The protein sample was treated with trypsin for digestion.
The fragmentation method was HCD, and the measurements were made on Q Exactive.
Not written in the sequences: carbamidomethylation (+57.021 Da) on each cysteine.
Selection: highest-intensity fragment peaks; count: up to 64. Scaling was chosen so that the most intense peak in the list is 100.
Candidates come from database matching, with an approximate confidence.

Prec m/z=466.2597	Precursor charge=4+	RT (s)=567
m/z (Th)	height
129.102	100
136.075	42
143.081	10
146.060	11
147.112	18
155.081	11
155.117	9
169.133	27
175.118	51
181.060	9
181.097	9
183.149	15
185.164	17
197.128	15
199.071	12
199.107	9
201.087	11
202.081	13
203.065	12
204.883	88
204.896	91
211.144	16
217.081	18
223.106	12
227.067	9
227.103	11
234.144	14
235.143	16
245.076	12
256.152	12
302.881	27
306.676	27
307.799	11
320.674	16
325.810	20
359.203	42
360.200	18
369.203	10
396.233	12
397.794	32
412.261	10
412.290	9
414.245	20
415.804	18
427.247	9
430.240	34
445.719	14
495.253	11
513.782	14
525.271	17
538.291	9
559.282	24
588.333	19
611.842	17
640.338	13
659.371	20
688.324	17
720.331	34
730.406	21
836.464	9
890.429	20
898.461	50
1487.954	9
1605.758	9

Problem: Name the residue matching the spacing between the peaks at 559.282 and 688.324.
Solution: Observed 129.042, residue mass 129.043, matched to glutamate (E).

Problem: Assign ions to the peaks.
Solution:
175.12  y1+ +R
359.20  y3+ +PS
430.24  y4+ +A
559.28  y5+ +E
688.32  y6+ +E
898.46  y8+ +PL
513.78  y9++ +K
611.84  y11++ +PV
414.25  b3+ +RKE
256.15  b4++ +P
640.34  b5+ +E
320.67  b5++
369.20  b6++ +P
836.46  b7+ +V
396.23  b3-H2O+

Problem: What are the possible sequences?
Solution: RKEPEPVKPLEEAPSR
Chance of being right: 0.99

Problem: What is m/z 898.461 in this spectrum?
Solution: That's y8+ at m/z 898.461, in other words the last 8 residues (PLEEAPSR), charge 1+.

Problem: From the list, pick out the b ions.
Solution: b3, b4, b5, b6 and b7.

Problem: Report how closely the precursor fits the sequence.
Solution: m/z (calc) = 466.2587; error = +2.1 ppm.